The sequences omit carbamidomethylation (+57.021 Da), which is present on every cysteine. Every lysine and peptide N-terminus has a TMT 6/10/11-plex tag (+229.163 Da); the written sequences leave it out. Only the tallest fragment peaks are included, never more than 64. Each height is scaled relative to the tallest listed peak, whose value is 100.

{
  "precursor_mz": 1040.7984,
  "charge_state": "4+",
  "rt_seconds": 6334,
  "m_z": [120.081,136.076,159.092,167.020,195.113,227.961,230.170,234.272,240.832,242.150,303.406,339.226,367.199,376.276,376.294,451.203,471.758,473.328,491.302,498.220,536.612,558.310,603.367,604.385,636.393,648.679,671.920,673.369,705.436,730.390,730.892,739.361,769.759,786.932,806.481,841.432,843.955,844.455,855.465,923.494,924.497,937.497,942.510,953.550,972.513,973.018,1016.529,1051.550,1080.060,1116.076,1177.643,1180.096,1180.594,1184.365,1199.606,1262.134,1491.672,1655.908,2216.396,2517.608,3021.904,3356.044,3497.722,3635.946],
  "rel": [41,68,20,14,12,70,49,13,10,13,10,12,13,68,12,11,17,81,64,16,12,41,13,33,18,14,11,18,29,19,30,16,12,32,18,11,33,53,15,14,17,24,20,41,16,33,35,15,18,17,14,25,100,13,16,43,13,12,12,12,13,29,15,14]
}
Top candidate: ITVFSERDPANINWASAGAEYIVESTGVFTTIDK (confidence 90%)
Modifications: only the fixed ones
Elemental formula: C182[13C]8H293N43[15N]2O59
Error: +3.0 ppm
Cleavages seen: 15 of 33
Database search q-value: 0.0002
Source protein: Glyceraldehyde-3-phosphate dehydrogenase 2 (Gapdh2, P07487)
Position in protein: 71-104
Fragment assignments:
m/z 136.076: Imm-Y
m/z 376.276: y1
m/z 491.302: y2
m/z 844.455: b13^2 isotope
m/z 230.170: cleaved tag
m/z 953.550: y6
m/z 120.081: Imm-F
m/z 843.955: b13^2
m/z 604.385: y3
m/z 973.018: b15^2 isotope
m/z 786.932: b12^2
m/z 730.892: b11^2 isotope
m/z 705.436: y4
m/z 1180.096: b20^2
m/z 159.092: Imm-W
m/z 730.390: b11^2
m/z 1080.060: b18^2
m/z 806.481: y5
m/z 673.369: b10^2
m/z 972.513: b15^2
m/z 1051.550: b17^2
m/z 1177.643: b8

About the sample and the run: The specimen is from Drosophila melanogaster. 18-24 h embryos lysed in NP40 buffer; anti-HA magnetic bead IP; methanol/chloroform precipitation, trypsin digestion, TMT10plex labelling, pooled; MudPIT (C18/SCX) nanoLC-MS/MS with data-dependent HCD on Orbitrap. Conditions of this sample: material: embryos; time: 18-24 h after egg laying; extract: anti-HA immunoprecipitation; mixed conditions: BRWD3-HA IP and Oregon-R control IP, 3 replicates each. Protein cleavage by trypsin. Measured on Orbitrap Fusion (HCD).